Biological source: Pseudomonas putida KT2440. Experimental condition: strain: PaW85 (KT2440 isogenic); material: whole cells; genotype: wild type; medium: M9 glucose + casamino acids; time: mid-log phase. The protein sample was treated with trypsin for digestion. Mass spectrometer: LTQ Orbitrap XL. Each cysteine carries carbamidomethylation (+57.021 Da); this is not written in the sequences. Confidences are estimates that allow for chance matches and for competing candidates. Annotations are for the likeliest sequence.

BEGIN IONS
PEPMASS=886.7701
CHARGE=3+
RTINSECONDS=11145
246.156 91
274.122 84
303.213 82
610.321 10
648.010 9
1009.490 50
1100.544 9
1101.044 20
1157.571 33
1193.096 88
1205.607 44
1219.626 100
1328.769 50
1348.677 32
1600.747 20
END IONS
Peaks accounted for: y2 +KR = 303.213 | y8 = 1009.490 | y10 +PI = 1219.626 | y10^2 = 610.321 | y11 +E = 1348.677 | y19^2 = 1100.544 | y20^2 +N = 1157.571 | y21^2 +A = 1193.096 | b2 +LC = 274.122 | y19^2 M+1 = 1101.044
Candidates:
  LCANSGCALHLIEPISFELDDKR (high, 90%)
Mods: only the fixed ones; Precursor mass error: -2.1 ppm; Share of listed intensity explained: 70%; Backbone bonds with an ion: 7 of 22; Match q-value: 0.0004; Organism: Pseudomonas putida